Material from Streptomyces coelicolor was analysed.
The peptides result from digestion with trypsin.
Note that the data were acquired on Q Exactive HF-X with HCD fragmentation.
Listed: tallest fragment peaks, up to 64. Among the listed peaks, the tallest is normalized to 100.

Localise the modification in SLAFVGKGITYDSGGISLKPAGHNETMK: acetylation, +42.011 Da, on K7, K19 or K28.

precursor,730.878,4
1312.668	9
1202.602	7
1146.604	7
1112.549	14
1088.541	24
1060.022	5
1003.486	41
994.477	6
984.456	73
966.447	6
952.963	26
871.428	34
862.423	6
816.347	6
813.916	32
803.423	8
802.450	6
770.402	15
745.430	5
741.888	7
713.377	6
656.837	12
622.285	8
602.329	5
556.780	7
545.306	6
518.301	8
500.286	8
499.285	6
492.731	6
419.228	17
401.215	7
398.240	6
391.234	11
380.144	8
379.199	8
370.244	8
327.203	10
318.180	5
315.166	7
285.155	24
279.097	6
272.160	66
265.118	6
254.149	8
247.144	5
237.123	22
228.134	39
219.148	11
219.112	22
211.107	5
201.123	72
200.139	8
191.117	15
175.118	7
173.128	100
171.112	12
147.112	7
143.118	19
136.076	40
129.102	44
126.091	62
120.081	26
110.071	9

It is on K7, making the peptide SLAFVGK(+42.01)GITYDSGGISLKPAGHNETMK. ion(s): y16++ at 813.916, y17++ at 871.428 and y19++ at 1003.486 | fits: K7 | does not fit: K19. K7 fits y17++ at 871.428, y9 at 984.456 and y19++ at 1003.486; the alternative, K28, fails to.

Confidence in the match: confident, 99%
Annotation: 110.071 = immonium H | 120.081 = immonium F | 126.091 = immonium K(ac)-NH3 | 129.102 = y1-H2O | 136.076 = immonium Y | 143.118 = immonium K(ac) | 147.112 = y1 | 171.112 = int GI | 173.128 = a2 | 191.117 = int AF-CO | 200.139 = int GK(+42.01)-CO | 201.123 = b2 | 219.112 = int AF | 219.148 = int FV-CO | 228.134 = int GK(+42.01) | 237.123 = int TY-CO | 247.144 = int FV | 254.149 = b3-H2O | 265.118 = int TY | 272.160 = b3 | 279.097 = int YD | 285.155 = int GK(+42.01)G | 315.166 = int SGGI | 318.180 = int AFV | 327.203 = int VGK(+42.01) | 379.199 = y3 | 380.144 = int TYD | 391.234 = a4 | 398.240 = int GK(+42.01)GI | 401.215 = b4-H2O | 419.228 = b4 | 492.731 = y9++ | 500.286 = b5-H2O | 518.301 = b5 | 556.780 = y10++ | 622.285 = y5 | 656.837 = y12++ | 713.377 = y13++ | 741.888 = y14++ | 745.430 = b7 | 770.402 = y15++ | 802.450 = b8 | 813.916 = y16++ | 862.423 = y17-H2O++ | 871.428 = y17++ | 952.963 = y18++ | 966.447 = y9-H2O | 984.456 = y9 | 994.477 = y19-H2O++ | 1003.486 = y19++ | 1060.022 = y20++ | 1088.541 = y21++ | 1112.549 = y10 | 1312.668 = y12